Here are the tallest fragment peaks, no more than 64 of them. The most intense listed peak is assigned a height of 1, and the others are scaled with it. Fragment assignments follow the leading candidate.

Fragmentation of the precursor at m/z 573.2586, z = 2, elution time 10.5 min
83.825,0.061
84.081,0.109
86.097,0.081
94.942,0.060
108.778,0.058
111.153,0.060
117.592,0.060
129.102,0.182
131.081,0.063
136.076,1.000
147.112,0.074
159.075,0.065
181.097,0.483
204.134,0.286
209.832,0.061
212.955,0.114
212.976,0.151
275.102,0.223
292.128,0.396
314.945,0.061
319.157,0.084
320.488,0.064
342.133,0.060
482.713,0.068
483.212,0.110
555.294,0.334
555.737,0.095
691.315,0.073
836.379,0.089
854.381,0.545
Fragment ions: {"147.112": "y1 +K", "204.134": "y2 +G", "319.157": "y3 +D", "691.315": "y6 +EDK", "854.381": "y7 +Y", "292.128": "b2 +YQ", "129.102": "y1-H2O", "836.379": "y7-H2O", "482.713": "y8-H2O^2", "483.212": "y8-NH3^2", "275.102": "b2-NH3", "84.081": "imm. K-NH3", "136.076": "imm. Y"}
Possible identities:
* YQYEDKDGK - 99%
Chemical formula: C50H72N12O19
Share of listed intensity explained: 63%
Bond coverage: 5 of 8
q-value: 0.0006
Measured neutral mass: 1144.503 Da
Order not fixed by the main ion series: Y1-Q2, E4-K6

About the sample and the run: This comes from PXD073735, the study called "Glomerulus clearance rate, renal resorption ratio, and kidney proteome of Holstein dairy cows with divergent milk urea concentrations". This one is from Bos taurus. The digestion used trypsin. Spectrometer: Q Exactive HF.